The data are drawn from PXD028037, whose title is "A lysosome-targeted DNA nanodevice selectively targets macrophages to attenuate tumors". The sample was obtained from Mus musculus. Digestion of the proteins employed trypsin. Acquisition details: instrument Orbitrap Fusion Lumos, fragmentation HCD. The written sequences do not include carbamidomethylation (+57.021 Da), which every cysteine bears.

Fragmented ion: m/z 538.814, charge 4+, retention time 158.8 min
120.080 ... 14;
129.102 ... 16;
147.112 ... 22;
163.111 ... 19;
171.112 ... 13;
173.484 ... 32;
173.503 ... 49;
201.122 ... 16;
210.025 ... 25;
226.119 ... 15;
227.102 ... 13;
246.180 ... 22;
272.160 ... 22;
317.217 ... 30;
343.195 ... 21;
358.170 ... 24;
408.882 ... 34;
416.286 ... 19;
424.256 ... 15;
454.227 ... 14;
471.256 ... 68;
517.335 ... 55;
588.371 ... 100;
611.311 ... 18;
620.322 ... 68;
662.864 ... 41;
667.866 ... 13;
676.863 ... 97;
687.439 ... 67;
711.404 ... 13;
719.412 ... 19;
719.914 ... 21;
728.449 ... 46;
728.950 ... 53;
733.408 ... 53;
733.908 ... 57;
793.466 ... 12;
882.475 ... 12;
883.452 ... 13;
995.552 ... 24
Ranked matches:
  NKDLPESALRDLIVATVAVK (0.99)
Theoretical neutral mass: 2151.2263 Da | Explained intensity: 73% | Bond coverage: 12 of 19 | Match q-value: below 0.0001 | From protein: Bifunctional purine biosynthesis protein ATIC (Atic, Q9CWJ9) | Protein positions: 407-426 | Precursor neutral mass: 2151.227 Da
What each peak is:
ion	m/z
y1-H2O	129.102
y1	147.112
internal VA	171.112
internal TV	201.122
b2-NH3	226.119
internal PE	227.102
y2	246.180
internal SAL	272.160
y3	317.217
internal ATVA	343.195
b3	358.170
y4	416.286
b4-NH3	454.227
b4	471.256
y5	517.335
y6	588.371
b11-H2O 2+	611.311
b11 2+	620.322
b12-H2O 2+	667.866
b12 2+	676.863
y7	687.439
y14 2+	728.449
y14 2+ iso1	728.950
b13 2+	733.408
b13 2+ iso1	733.908